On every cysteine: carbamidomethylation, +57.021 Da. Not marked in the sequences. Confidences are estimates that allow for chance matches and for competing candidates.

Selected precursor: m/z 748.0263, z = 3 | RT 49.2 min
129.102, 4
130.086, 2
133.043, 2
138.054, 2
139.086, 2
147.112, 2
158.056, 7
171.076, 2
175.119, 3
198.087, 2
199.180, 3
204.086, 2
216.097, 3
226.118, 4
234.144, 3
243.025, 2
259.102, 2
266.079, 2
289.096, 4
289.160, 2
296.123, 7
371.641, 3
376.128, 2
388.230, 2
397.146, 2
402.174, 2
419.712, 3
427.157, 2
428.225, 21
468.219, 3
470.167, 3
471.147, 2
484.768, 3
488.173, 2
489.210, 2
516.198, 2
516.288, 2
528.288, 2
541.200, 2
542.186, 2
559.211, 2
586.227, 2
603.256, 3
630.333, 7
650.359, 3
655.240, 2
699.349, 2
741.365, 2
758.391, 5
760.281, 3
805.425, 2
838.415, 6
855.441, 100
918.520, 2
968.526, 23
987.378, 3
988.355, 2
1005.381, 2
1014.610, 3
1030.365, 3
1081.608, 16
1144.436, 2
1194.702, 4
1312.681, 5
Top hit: [+43.0058]-NTNDANSCQIIIPQNQVNR - 80%
Fragment matches:
m/z 175.119: y1
m/z 289.160: y2
m/z 388.230: y3
m/z 516.288: y4
m/z 630.333: y5
m/z 758.391: y6
m/z 855.441: y7
m/z 428.225: y7^2+
m/z 968.526: y8
m/z 484.768: y8^2+
m/z 1081.608: y9
m/z 1194.702: y10
m/z 158.056: b1
m/z 259.102: b2
m/z 488.173: b4
m/z 559.211: b5
m/z 760.281: b7
m/z 741.365: y6-NH3
m/z 838.415: y7-NH3
m/z 419.712: y7-NH3^2+
m/z 470.167: b4-H2O
m/z 471.147: b4-NH3
m/z 541.200: b5-H2O
m/z 542.186: b5-NH3
m/z 655.240: b6-H2O
m/z 1030.365: b9-H2O
m/z 1144.436: b10-NH3
m/z 198.087: int TN-H2O
m/z 216.097: int TN
m/z 226.118: int PQ
m/z 289.096: int CQ
m/z 376.128: int SCQ
m/z 468.219: int PQNQ
m/z 489.210: int SCQI
m/z 133.043: Imm-C(cam)

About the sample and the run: In terms of species, the sample is from Homo sapiens. The sample: material: cancer cell line. The peptides come from proteins digested with trypsin. Instrument: Q Exactive Plus, HCD.